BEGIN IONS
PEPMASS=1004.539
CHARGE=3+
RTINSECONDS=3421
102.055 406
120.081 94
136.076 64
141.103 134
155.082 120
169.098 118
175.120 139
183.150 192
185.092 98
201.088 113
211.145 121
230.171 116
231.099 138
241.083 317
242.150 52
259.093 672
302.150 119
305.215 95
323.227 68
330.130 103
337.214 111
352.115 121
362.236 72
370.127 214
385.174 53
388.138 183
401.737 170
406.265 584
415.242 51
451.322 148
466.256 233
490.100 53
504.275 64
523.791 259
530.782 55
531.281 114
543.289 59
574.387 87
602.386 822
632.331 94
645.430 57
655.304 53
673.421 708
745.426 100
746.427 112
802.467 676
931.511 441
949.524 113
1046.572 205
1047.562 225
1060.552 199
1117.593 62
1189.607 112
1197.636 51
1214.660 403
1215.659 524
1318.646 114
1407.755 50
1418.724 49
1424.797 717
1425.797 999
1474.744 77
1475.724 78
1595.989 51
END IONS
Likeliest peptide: [+304.2071]-TPVAEEEEEVGIPIPAPGFLQVTER [confident]
Formula: C129[13C]7H216N30[15N]2O44
Matched intensity: 85%
Bonds covered: 18 of 24
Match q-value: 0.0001
Source protein: Dysbindin domain-containing protein 1 (Dbndd1, Q9CZ00)
Organism: Mus musculus
Neutral mass: 3010.595 Da
Residues the ladder does not order: P2-V3, V10-G11, P13-I14, G18-F19, V22-E24
Identified fragments: 102.055 -> immonium E, 120.081 -> immonium F, 141.103 -> int PA-CO, 155.082 -> int PG, 169.098 -> int PA, 175.120 -> y1, 183.150 -> int IP-CO, 201.088 -> int AE, 211.145 -> int IP, 231.099 -> int TE, 241.083 -> int EE-H2O, 242.150 -> int LQ, 259.093 -> int EE, 302.150 -> int PGF, 305.215 -> intact tag, 330.130 -> int AEE, 370.127 -> int EEE-H2O, 388.138 -> int EEE, 406.265 -> b1, 466.256 -> y8-H2O++, 504.275 -> y4, 523.791 -> y9++, 574.387 -> a3, 602.386 -> b3, 632.331 -> y5, 645.430 -> a4, 673.421 -> b4, 745.426 -> y6, 802.467 -> b5, 931.511 -> b6, 949.524 -> y8, 1046.572 -> y9, 1060.552 -> b7, 1117.593 -> y10, 1189.607 -> b8, 1197.636 -> y11-NH3, 1214.660 -> y11, 1215.659 -> y11 M+1, 1318.646 -> b9, 1407.755 -> y13-NH3, 1424.797 -> y13, 1425.797 -> y13 M+1, 1474.744 -> b11

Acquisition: The material is from Mus musculus. Conditions of this sample: material: medial prefrontal cortex. Enzyme: trypsin. The experiment used Orbitrap Fusion Lumos as its mass spectrometer.